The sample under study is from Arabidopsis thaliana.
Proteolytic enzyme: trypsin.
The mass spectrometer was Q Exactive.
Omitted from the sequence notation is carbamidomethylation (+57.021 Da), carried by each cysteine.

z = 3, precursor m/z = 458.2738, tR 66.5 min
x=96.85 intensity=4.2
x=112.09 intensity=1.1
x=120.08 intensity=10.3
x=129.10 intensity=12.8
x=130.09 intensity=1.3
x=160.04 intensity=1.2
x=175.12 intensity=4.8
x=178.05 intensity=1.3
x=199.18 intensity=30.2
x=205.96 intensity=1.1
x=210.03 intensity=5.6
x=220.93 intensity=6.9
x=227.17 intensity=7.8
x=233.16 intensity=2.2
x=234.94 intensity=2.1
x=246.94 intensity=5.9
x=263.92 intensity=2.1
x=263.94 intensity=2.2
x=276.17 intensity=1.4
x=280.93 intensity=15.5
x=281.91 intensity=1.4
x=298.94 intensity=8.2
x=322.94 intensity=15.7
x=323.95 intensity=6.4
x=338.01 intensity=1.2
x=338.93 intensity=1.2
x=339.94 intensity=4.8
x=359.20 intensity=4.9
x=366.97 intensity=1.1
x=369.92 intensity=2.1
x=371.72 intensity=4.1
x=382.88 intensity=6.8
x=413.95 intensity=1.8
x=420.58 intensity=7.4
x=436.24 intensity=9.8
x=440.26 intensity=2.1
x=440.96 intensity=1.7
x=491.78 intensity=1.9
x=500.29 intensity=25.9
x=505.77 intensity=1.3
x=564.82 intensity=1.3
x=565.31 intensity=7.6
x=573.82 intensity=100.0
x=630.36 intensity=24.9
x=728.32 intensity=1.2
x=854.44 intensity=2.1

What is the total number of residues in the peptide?
11 amino acid residues.

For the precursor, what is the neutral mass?
It comes to 1371.800 Da, via (m/z − 1.00728) × 3.

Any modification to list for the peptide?
No reportable modification.

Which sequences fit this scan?
LLFKENLRPSR - secure, 99%

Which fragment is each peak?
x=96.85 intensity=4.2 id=none
x=112.09 intensity=1.1 id=immonium R-NH3
x=120.08 intensity=10.3 id=immonium F
x=129.10 intensity=12.8 id=none
x=130.09 intensity=1.3 id=none
x=160.04 intensity=1.2 id=none
x=175.12 intensity=4.8 id=y1
x=178.05 intensity=1.3 id=none
x=199.18 intensity=30.2 id=a2
x=205.96 intensity=1.1 id=none
x=210.03 intensity=5.6 id=none
x=220.93 intensity=6.9 id=none
x=227.17 intensity=7.8 id=b2
x=233.16 intensity=2.2 id=none
x=234.94 intensity=2.1 id=none
x=246.94 intensity=5.9 id=none
x=263.92 intensity=2.1 id=none
x=263.94 intensity=2.2 id=none
x=276.17 intensity=1.4 id=int FK
x=280.93 intensity=15.5 id=none
x=281.91 intensity=1.4 id=none
x=298.94 intensity=8.2 id=none
x=322.94 intensity=15.7 id=none
x=323.95 intensity=6.4 id=none
x=338.01 intensity=1.2 id=none
x=338.93 intensity=1.2 id=none
x=339.94 intensity=4.8 id=none
x=359.20 intensity=4.9 id=y3
x=366.97 intensity=1.1 id=none
x=369.92 intensity=2.1 id=none
x=371.72 intensity=4.1 id=y6^2
x=382.88 intensity=6.8 id=y9^3
x=413.95 intensity=1.8 id=none
x=420.58 intensity=7.4 id=y10^3
x=436.24 intensity=9.8 id=y7^2
x=440.26 intensity=2.1 id=none
x=440.96 intensity=1.7 id=none
x=491.78 intensity=1.9 id=y8-NH3^2
x=500.29 intensity=25.9 id=y8^2
x=505.77 intensity=1.3 id=none
x=564.82 intensity=1.3 id=y9-H2O^2
x=565.31 intensity=7.6 id=y9-NH3^2
x=573.82 intensity=100.0 id=y9^2
x=630.36 intensity=24.9 id=y10^2
x=728.32 intensity=1.2 id=none
x=854.44 intensity=2.1 id=y7-NH3